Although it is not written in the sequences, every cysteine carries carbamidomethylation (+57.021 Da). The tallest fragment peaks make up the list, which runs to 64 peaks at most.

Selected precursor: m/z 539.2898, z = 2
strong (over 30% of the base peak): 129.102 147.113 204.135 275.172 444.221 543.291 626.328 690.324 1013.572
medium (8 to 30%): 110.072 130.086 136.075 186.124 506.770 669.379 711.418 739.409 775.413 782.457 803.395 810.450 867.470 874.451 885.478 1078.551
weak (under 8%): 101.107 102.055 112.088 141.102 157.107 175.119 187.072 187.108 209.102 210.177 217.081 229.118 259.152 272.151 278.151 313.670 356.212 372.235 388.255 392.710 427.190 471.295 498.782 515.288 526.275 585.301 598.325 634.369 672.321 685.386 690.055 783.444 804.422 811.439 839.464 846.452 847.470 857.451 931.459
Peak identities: y1 = 147.113; y2 = 204.135; y3 = 275.172; y4 = 388.255; y6 = 634.369; b4 = 444.221; b5 = 543.291; b5++ = 272.151; b6 = 690.324; b7 = 803.395; b8 = 874.451; b9 = 931.459; y1-H2O = 129.102; y1-NH3 = 130.086; y2-H2O = 186.124; y2-NH3 = 187.108; y5-CH4SO = 471.295; y7-CH4SO = 685.386; b4-NH3 = 427.190; b6-CH4SO = 626.328; b6-H2O = 672.321; b7-CH4SO = 739.409; b8-CH4SO = 810.450; b9-CH4SO = 867.470; a7 = 775.413; a8 = 846.452; TD internal = 217.081; imm(K) = 101.107; imm(R-NH3) = 112.088
Peptide candidates:
- RATDVM[Oxidation]IAGK (0.99)
Modified residues: oxidation on M6; Calculated mass: 1076.5648 Da; Share of listed intensity explained: 67%; Backbone bonds with an ion: 6 of 9; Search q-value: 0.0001; Organism: Rattus norvegicus; Residues the ladder does not order: R1-D4

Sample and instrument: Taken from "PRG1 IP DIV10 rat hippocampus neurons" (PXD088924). Sample source (organism): Rattus norvegicus. Conditions of this sample: material: primary hippocampal neurons, immunoprecipitate; time: 10 days in vitro. Proteins were subjected to digestion with trypsin. Measured on Q Exactive HF-X. Charge deconvolution was applied to those fragments whose charge was readable.